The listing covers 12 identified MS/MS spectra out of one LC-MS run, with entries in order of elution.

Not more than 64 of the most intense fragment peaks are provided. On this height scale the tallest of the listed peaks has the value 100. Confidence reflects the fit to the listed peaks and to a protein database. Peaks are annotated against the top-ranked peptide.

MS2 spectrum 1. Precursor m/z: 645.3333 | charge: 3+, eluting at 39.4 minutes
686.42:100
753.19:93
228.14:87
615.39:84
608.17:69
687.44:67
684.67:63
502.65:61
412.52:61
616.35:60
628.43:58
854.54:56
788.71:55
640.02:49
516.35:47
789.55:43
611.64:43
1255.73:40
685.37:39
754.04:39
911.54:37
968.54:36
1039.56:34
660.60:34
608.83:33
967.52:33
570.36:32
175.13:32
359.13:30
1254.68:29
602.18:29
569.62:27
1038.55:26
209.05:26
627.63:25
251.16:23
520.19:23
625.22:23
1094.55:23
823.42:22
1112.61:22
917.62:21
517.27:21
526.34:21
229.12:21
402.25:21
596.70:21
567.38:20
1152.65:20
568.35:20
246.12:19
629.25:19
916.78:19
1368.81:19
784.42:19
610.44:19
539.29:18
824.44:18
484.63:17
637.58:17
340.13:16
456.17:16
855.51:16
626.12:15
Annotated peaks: 175.13 is y(1) | 246.12 is y(2) | 402.25 is y(4) | 516.35 is y(5) | 615.39 is y(6) | 686.42 is y(7) | 823.42 is y(8) | 412.52 is y(8)++ | 456.17 is y(9)++ | 1038.55 is y(11) | 1254.68 is y(13) | 684.67 is y(14)++ | 753.19 is y(15)++ | 502.65 is y(15)+++ | 788.71 is y(16)++ | 526.34 is y(16)+++ | 228.14 is b(2) | 359.13 is b(3) | 567.38 is b(5) | 625.22 is b(12)++ | 660.60 is b(13)++ | 539.29 is a(5) | 484.63 is y(10)++ or b(9)++ | 520.19 is y(11)++ or y(16)-H2O+++ | 967.52 is y(10) or b(9) | 517.27 is y(5) 13C
Peptide call: INMAHLCIAGSHAVNGVAR
Confidence: strong, 90%

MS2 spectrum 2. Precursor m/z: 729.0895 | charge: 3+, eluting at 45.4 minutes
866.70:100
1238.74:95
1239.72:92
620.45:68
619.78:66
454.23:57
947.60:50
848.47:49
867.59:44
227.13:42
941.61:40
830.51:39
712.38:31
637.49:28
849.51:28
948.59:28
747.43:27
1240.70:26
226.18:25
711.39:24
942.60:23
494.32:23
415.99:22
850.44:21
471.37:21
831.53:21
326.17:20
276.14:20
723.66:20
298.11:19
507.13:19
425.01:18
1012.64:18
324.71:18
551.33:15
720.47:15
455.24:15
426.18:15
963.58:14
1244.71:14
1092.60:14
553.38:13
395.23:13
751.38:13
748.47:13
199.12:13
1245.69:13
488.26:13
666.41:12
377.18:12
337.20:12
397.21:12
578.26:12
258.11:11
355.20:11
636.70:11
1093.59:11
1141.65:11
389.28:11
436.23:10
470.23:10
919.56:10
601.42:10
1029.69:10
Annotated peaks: 276.14 is y(2) | 389.28 is y(3) | 488.26 is y(4) | 941.61 is y(8) | 1012.64 is y(9) | 1141.65 is y(10) | 1238.74 is y(11) | 619.78 is y(11)++ | 866.70 is y(16)++ | 226.18 is b(2) | 355.20 is b(3) | 454.23 is b(4) | 551.33 is b(5) | 324.71 is b(6)++ | 747.43 is b(7) | 848.47 is b(8) | 425.01 is b(8)++ | 947.60 is b(9) | 1244.71 is b(12) | 337.20 is b(3)-H2O | 436.23 is b(4)-H2O | 830.51 is b(8)-H2O | 919.56 is a(9) | 471.37 is y(8)++ or y(4)-NH3 | 578.26 is y(16)+++ or b(11)-H2O++ | 455.24 is b(4) 13C | 748.47 is b(7) 13C | 831.53 is b(8)-H2O 13C | 942.60 is y(8) 13C | 948.59 is b(9) 13C | 1239.72 is y(11) 13C | 1245.69 is b(12) 13C
Peptide call: KPEVPPVTVPEAPKEVVLEK
Confidence: very strong, 99%
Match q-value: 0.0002; Protein: Isoform 12 of Titin (TTN, Q8WZ42-12)

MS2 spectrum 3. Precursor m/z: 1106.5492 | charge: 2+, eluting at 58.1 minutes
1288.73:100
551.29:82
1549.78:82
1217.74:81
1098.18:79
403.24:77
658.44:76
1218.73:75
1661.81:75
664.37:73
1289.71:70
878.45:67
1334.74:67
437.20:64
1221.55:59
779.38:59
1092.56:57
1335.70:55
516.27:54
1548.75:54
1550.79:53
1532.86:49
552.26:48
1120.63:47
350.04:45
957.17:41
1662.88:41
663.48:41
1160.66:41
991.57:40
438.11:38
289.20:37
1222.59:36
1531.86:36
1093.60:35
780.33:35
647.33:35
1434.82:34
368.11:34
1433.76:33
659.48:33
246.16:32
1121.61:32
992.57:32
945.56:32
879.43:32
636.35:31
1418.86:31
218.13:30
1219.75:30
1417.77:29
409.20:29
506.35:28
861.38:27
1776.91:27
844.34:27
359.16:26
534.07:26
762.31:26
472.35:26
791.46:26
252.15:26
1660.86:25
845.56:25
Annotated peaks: 246.16 is y(2) | 359.16 is y(3) | 472.35 is y(4) | 658.44 is y(6) | 844.34 is y(8) | 945.56 is y(9) | 1160.66 is y(11) | 1217.74 is y(12) | 1288.73 is y(13) | 1417.77 is y(14) | 1531.86 is y(15) | 1660.86 is y(16) | 368.11 is b(3) | 350.04 is b(3)-H2O | 534.07 is b(5)-H2O | 659.48 is y(6) 13C | 1218.73 is y(12) 13C | 1289.71 is y(13) 13C | 1418.86 is y(14) 13C
Peptide call: YTCLAENEAGSQTSVGELIVK
Confidence: strong, 90%
Protein: Titin (TTN, Q8WZ42)

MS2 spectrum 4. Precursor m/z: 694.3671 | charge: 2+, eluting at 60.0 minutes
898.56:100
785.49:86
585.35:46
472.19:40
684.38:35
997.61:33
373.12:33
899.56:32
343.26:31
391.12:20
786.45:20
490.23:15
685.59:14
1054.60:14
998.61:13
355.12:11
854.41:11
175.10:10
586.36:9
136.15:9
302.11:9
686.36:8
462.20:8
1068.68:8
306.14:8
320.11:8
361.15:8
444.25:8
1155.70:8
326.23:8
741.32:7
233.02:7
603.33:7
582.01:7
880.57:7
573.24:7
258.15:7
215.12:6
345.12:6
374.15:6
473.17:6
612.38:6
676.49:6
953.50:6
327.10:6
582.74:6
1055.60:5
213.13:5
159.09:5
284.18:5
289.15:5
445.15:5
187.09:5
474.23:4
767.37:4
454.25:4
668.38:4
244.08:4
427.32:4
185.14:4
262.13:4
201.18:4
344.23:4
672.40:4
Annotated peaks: 175.10 is y(1) | 343.26 is y(3) | 585.35 is y(5) | 684.38 is y(6) | 785.49 is y(7) | 898.56 is y(8) | 997.61 is y(9) | 1068.68 is y(10) | 1155.70 is y(11) | 233.02 is b(2) | 320.11 is b(3) | 391.12 is b(4) | 490.23 is b(5) | 603.33 is b(6) | 326.23 is y(3)-NH3 | 454.25 is y(4)-H2O | 767.37 is y(7)-H2O | 880.57 is y(8)-H2O | 215.12 is b(2)-H2O | 302.11 is b(3)-H2O | 373.12 is b(4)-H2O | 462.20 is a(5) | 472.19 is y(4) or b(5)-H2O | 586.36 is y(5) 13C | 786.45 is y(7) 13C | 899.56 is y(8) 13C | 998.61 is y(9) 13C
Peptide call: ECSAVLTVLEPAR
Confidence: strong, 90%
Protein: Titin (TTN, Q8WZ42)

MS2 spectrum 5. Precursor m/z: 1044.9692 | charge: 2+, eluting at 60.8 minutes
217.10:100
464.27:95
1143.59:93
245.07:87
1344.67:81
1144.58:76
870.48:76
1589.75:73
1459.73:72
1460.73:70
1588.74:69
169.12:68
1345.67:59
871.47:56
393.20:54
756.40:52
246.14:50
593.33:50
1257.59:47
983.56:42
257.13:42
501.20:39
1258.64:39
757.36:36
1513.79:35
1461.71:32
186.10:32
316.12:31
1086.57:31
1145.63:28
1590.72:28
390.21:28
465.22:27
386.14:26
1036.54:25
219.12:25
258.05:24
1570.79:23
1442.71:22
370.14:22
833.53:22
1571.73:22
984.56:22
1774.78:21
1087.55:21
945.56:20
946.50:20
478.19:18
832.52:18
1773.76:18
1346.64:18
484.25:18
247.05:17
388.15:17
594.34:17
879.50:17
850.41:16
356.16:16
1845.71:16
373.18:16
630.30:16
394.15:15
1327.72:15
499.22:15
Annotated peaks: 393.20 is y(3) | 464.27 is y(4) | 593.33 is y(5) | 756.40 is y(6) | 870.48 is y(7) | 983.56 is y(8) | 1086.57 is y(9) | 1143.59 is y(10) | 1257.59 is y(11) | 1344.67 is y(12) | 1459.73 is y(13) | 1588.74 is y(14) | 1773.76 is y(16) | 245.07 is b(2) | 316.12 is b(3) | 373.18 is b(4) | 501.20 is b(5) | 630.30 is b(6) | 832.52 is b(8) | 1442.71 is y(13)-NH3 | 356.16 is b(4)-NH3 | 484.25 is b(5)-NH3 | 217.10 is a(2) | 394.15 is y(3) 13C | 465.22 is y(4) 13C | 594.34 is y(5) 13C | 984.56 is y(8) 13C | 1087.55 is y(9) 13C | 1144.58 is y(10) 13C | 1258.64 is y(11) 13C | 1345.67 is y(12) 13C | 1460.73 is y(13) 13C | 1589.75 is y(14) 13C | 1774.78 is y(16) 13C
Peptide call: LMAGQEDSNGCINYEAFVK
Confidence: strong, 90%

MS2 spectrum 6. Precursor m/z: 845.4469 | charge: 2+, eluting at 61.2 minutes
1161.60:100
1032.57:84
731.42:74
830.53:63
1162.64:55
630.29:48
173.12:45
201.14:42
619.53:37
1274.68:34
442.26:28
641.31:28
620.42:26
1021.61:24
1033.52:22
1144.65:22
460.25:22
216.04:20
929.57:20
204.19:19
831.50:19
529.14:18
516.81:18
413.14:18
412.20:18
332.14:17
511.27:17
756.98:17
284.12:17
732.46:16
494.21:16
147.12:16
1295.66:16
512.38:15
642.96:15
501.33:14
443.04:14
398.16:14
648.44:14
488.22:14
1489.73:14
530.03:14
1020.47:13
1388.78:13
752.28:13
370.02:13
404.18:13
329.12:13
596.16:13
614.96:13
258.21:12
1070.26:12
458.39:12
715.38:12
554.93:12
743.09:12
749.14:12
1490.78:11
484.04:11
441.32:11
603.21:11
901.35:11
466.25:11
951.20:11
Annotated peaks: 147.12 is y(1) | 204.19 is y(2) | 332.14 is y(3) | 460.25 is y(4) | 630.29 is y(6) | 731.42 is y(7) | 830.53 is y(8) | 929.57 is y(9) | 1032.57 is y(10) | 516.81 is y(10)++ | 1161.60 is y(11) | 1274.68 is y(12) | 1388.78 is y(13) | 1489.73 is y(14) | 201.14 is b(2) | 442.26 is y(4)-H2O | 284.12 is b(3)-H2O | 398.16 is b(4)-H2O | 511.27 is b(5)-H2O | 641.31 is b(6)-NH3 | 173.12 is a(2) | 501.33 is a(5) | 732.46 is y(7) 13C | 831.50 is y(8) 13C | 1033.52 is y(10) 13C | 1162.64 is y(11) 13C | 1490.78 is y(14) 13C
Peptide call: TVTNLECVVTGLQQGK
Confidence: strong, 90%
Protein: Titin (TTN, Q8WZ42)

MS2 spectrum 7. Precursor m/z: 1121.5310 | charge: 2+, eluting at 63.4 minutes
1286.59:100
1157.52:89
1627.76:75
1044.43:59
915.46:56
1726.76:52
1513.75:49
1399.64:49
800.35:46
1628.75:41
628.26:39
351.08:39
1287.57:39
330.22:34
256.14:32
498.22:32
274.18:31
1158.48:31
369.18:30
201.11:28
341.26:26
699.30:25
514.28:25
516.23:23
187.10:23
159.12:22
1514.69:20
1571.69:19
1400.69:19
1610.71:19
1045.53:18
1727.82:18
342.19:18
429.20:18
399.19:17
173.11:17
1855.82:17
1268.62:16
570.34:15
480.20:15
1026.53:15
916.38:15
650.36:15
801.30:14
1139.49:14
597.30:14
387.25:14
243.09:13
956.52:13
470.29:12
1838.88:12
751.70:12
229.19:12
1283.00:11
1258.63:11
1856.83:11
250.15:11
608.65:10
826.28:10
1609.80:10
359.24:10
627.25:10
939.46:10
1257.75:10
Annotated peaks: 250.15 is y(2) | 351.08 is y(3) | 514.28 is y(4) | 628.26 is y(5) | 699.30 is y(6) | 800.35 is y(7) | 915.46 is y(8) | 1044.43 is y(9) | 1157.52 is y(10) | 1286.59 is y(11) | 1399.64 is y(12) | 1513.75 is y(13) | 1627.76 is y(14) | 1726.76 is y(15) | 1855.82 is y(16) | 187.10 is b(2) | 274.18 is b(3) | 387.25 is b(4) | 516.23 is b(5) | 956.52 is b(9) | 1139.49 is y(10)-H2O | 570.34 is y(10)-H2O++ | 1268.62 is y(11)-H2O | 1609.80 is y(14)-H2O | 1610.71 is y(14)-NH3 | 1838.88 is y(16)-NH3 | 256.14 is b(3)-H2O | 369.18 is b(4)-H2O | 498.22 is b(5)-H2O | 597.30 is b(6)-H2O | 826.28 is b(8)-NH3 | 939.46 is b(9)-NH3 | 159.12 is a(2) | 359.24 is a(4) | 801.30 is y(7) 13C | 916.38 is y(8) 13C | 1045.53 is y(9) 13C | 1158.48 is y(10) 13C | 1287.57 is y(11) 13C | 1400.69 is y(12) 13C | 1514.69 is y(13) 13C | 1628.75 is y(14) 13C | 1727.82 is y(15) 13C | 1856.83 is y(16) 13C
Peptide call: SVSLEVNNLELEDTANYTCK
Confidence: strong, 90%
Protein: Titin (TTN, Q8WZ42)

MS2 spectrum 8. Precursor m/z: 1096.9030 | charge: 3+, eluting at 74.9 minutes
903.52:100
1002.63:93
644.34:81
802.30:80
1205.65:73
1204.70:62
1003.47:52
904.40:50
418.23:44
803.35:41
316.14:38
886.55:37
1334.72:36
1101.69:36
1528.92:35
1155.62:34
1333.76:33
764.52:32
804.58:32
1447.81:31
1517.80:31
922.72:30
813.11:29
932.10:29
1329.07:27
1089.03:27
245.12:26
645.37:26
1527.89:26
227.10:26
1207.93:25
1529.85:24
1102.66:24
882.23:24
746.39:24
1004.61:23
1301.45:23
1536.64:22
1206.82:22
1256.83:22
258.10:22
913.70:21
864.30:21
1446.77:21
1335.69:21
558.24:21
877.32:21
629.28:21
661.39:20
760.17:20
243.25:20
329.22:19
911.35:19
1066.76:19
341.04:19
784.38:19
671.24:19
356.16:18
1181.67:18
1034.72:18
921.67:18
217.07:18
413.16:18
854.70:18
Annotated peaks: 418.23 is y(4) | 644.34 is y(6) | 802.30 is y(8) | 903.52 is y(9) | 1002.63 is y(10) | 1101.69 is y(11) | 1204.70 is y(12) | 1333.76 is y(13) | 1446.77 is y(14) | 1517.80 is y(15) | 227.10 is b(2) | 356.16 is b(3) | 764.52 is b(14)++ | 813.11 is b(15)++ | 886.55 is b(16)++ | 1536.64 is b(29)++ | 784.38 is y(8)-H2O | 645.37 is y(6) 13C | 803.35 is y(8) 13C | 904.40 is y(9) 13C | 1003.47 is y(10) 13C | 1102.66 is y(11) 13C
Peptide call: IIEKPEPM[+15.9949]TVTTGNPFALECVVTGTPELSAK
Confidence: strong, 90%
Protein: Titin (TTN, Q8WZ42)

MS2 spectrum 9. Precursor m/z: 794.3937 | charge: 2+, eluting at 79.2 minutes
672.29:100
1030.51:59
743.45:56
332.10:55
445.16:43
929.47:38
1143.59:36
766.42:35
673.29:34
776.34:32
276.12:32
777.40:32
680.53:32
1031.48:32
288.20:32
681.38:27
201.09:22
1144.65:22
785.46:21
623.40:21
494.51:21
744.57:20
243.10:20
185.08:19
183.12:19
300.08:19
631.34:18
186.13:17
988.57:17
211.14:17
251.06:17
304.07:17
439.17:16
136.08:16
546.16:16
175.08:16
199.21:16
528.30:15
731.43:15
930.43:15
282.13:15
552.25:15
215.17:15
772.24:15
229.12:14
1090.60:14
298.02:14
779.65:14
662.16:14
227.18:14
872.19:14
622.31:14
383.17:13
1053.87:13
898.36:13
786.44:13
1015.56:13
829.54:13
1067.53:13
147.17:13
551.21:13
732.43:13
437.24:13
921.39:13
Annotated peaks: 175.08 is y(1) | 276.12 is y(2) | 672.29 is y(6) | 743.45 is y(7) | 929.47 is y(8) | 1030.51 is y(9) | 1143.59 is y(10) | 332.10 is b(3) | 445.16 is b(4) | 201.09 is b(2)-H2O | 898.36 is b(8)-H2O | 304.07 is a(3) | 631.34 is a(6) | 785.46 is p-H2O++ | 673.29 is y(6) 13C | 744.57 is y(7) 13C | 930.43 is y(8) 13C | 1031.48 is y(9) 13C | 1144.65 is y(10) 13C
Peptide call: DCLILTWAPPSDTR
Confidence: strong, 90%
Protein: Myomesin-3 (MYOM3, Q5VTT5)

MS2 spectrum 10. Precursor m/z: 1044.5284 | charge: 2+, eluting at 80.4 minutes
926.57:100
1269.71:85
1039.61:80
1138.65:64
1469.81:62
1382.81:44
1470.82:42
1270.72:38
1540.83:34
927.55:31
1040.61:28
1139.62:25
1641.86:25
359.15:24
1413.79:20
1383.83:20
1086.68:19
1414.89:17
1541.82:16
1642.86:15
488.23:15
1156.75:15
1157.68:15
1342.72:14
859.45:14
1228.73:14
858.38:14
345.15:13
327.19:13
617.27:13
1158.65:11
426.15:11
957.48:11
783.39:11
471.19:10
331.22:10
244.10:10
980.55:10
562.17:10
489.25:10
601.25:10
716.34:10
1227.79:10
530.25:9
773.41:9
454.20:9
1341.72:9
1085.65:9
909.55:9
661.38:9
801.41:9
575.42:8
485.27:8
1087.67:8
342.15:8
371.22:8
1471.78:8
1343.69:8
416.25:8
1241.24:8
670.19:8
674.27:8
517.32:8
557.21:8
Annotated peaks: 488.23 is y(4) | 617.27 is y(5) | 716.34 is y(6) | 926.57 is y(8) | 1039.61 is y(9) | 1138.65 is y(10) | 1269.71 is y(11) | 1382.81 is y(12) | 1469.81 is y(13) | 1540.83 is y(14) | 1641.86 is y(15) | 1471.78 is b(15) | 244.10 is y(2)-H2O | 342.15 is y(3)-NH3 | 471.19 is y(4)-NH3 | 909.55 is y(8)-NH3 | 530.25 is b(6)-H2O | 601.25 is b(7)-H2O | 801.41 is b(9)-H2O | 359.15 is b(4)-NH3 or y(3) | 927.55 is y(8) 13C | 1040.61 is y(9) 13C | 1139.62 is y(10) 13C | 1270.72 is y(11) 13C | 1383.83 is y(12) 13C | 1470.82 is y(13) 13C | 1541.82 is y(14) 13C | 1642.86 is y(15) 13C
Peptide call: GQCSATASLMVLPLVEEPSR
Confidence: strong, 90%
Protein: Titin (TTN, Q8WZ42)

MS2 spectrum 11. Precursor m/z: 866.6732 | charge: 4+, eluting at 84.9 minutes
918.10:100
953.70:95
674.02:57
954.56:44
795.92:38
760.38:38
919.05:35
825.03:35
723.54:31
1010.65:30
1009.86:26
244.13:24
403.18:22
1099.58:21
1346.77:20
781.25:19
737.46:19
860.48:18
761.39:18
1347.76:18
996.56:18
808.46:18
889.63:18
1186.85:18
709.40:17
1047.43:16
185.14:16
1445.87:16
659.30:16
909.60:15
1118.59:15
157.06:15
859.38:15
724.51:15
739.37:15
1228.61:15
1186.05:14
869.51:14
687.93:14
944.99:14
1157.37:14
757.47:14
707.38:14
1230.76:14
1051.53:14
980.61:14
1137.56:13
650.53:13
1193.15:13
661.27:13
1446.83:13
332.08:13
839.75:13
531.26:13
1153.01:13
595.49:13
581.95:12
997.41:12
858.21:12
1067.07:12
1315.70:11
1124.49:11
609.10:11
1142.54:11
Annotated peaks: 403.18 is y(3) | 531.26 is y(4) | 659.30 is y(6) | 760.38 is y(7) | 859.38 is y(8) | 996.56 is y(9) | 1099.58 is y(10) | 1228.61 is y(11) | 825.03 is y(15)++ | 889.63 is y(16)++ | 918.10 is y(17)++ | 953.70 is y(18)++ | 1009.86 is y(19)++ | 185.14 is b(2) | 332.08 is b(3) | 707.38 is b(6) | 1346.77 is b(12) | 1445.87 is b(13) | 723.54 is b(13)++ | 157.06 is a(2) or y(1)-H2O | 674.02 is b(12)++ or y(19)+++ | 1118.59 is b(10) or b(21)++ | 761.39 is y(7) 13C | 997.41 is y(9) 13C | 1347.76 is b(12) 13C | 1446.83 is b(13) 13C
Peptide call: SPFFDIKPVSIDVIAGESADFECHVTGAQPMR
Confidence: strong, 90%
Protein: Titin (TTN, Q8WZ42)

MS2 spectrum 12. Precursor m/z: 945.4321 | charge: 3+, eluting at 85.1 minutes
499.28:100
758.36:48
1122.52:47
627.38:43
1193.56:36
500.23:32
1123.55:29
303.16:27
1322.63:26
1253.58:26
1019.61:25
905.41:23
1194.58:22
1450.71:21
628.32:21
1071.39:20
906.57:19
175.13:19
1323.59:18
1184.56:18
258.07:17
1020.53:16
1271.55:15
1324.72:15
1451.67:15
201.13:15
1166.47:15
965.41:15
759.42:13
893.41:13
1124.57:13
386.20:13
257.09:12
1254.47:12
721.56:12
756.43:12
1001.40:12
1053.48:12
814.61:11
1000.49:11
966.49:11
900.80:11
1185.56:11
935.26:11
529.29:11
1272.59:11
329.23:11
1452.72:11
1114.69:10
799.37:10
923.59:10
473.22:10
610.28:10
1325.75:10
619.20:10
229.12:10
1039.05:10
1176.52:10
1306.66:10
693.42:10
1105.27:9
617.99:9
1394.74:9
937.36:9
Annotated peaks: 175.13 is y(1) | 303.16 is y(3) | 499.28 is y(5) | 627.38 is y(6) | 758.36 is y(7) | 905.41 is y(8) | 1019.61 is y(9) | 1122.52 is y(10) | 1193.56 is y(11) | 1322.63 is y(12) | 1450.71 is y(14) | 257.09 is b(4) | 386.20 is b(5) | 473.22 is b(6) | 756.43 is b(9) | 1000.49 is b(11) | 1071.39 is b(12) | 1184.56 is b(13) | 1271.55 is b(14) | 721.56 is b(16)++ | 965.41 is b(21)++ | 1039.05 is b(22)++ | 1176.52 is y(11)-NH3 | 1053.48 is b(12)-H2O | 1166.47 is b(13)-H2O | 1253.58 is b(14)-H2O | 229.12 is y(2)-NH3 or a(4) | 610.28 is y(6)-NH3 or b(8)-NH3 | 500.23 is y(5) 13C | 628.32 is y(6) 13C | 759.42 is y(7) 13C | 1020.53 is y(9) 13C | 1123.55 is y(10) 13C | 1185.56 is b(13) 13C | 1194.58 is y(11) 13C | 1254.47 is b(14)-H2O 13C | 1272.59 is b(14) 13C | 1323.59 is y(12) 13C | 1451.67 is y(14) 13C
Peptide call: AGGAESGPEEDALSLGAEACNFMQPVGAR
Confidence: strong, 90%
Protein: Synaptopodin 2-like protein (SYNPO2L, Q9H987)

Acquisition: Species sampled: Homo sapiens. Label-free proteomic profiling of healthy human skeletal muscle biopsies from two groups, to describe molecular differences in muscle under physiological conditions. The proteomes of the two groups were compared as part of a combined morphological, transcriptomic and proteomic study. Experimental condition: material: skeletal muscle biopsy; clinical group: healthy (no neuromuscular disorder); extract: whole tissue protein lysate, tryptic digest. The enzyme used for digestion was trypsin. Data were collected with HCD fragmentation on Orbitrap Fusion Lumos. Fragment tolerance: 0.5 m/z.